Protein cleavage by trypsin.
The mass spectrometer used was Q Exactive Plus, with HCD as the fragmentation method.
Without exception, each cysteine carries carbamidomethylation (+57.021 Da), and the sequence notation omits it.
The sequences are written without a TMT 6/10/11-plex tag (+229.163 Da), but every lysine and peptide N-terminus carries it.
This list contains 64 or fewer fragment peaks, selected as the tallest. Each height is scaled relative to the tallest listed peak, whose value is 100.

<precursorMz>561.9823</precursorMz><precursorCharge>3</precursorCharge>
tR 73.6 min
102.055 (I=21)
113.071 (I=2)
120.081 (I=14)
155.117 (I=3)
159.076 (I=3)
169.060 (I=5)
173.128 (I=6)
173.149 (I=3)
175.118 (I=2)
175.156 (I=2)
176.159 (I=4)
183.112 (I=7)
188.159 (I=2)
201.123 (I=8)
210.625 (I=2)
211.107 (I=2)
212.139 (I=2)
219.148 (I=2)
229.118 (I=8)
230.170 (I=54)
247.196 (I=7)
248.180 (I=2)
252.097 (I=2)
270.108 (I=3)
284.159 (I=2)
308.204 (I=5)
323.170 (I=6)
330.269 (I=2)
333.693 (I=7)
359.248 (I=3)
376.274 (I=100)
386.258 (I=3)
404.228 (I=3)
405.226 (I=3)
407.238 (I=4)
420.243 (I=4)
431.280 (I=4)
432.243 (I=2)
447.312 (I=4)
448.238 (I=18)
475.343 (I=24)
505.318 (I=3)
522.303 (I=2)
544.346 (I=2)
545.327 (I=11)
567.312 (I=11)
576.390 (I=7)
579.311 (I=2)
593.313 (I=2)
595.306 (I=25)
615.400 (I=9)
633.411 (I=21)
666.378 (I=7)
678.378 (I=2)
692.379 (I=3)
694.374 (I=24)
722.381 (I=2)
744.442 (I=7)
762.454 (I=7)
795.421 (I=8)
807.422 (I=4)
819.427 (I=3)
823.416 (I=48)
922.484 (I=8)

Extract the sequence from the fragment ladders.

Taking the precursor at m/z 561.9823 with its charge of 3+, we get a neutral mass of 1682.925 Da.

The y series goes from the C-terminus, and its starting value is water plus a proton (19.018):
y1 376.274: +357.256 = K(+229.16)
y2 475.343: +99.069 = V
y3 576.390: +101.047 = T
y4 633.411: +57.021 = G
y5 762.454: +129.043 = E
Taking the last y ion from MH+ leaves 921.48 = unidentified residues

From a start of one proton (1.007), the b ions read from the N-terminal end:
b? 448.238: +447.231 = a gap (could be A + M(+15.99), or M + S, after taking off the terminal +229.16, in either order)
b? 595.306: +147.068 = F
b? 694.374: +99.068 = V
b? 823.416: +129.042 = E
b? 922.484: +99.068 = V

Reading, N- to C-terminus: <447.231>FVEVEGTVK (unresolved stretches are given as masses).

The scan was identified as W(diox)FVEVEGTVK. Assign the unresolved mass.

- (tmt)-W(diox): calculated 447.232, observed 447.231
Peptide mass: 1682.929 Da (calculated).

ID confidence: strong
Interpreted peaks: y_1 (376.274), cleaved tag (230.170), b_4 (823.416), b_2 (595.306), y_2 (475.343), b_3 (694.374), y_4 (633.411), Imm-E (102.055), b_1 (448.238), Imm-F (120.081), a_2 (567.312), y_4-H2O (615.400), internal TV (201.123), b_5 (922.484), a_4 (795.421), internal VE (229.118), internal TV-H2O (183.112), y_5-H2O (744.442), y_5 (762.454), a_3 (666.378), y_3 (576.390), internal TV-CO (173.128), y_4-H2O++ (308.204), a_1 (420.243), internal GT (159.076), y_1-NH3 (359.248), internal VE-H2O (211.107)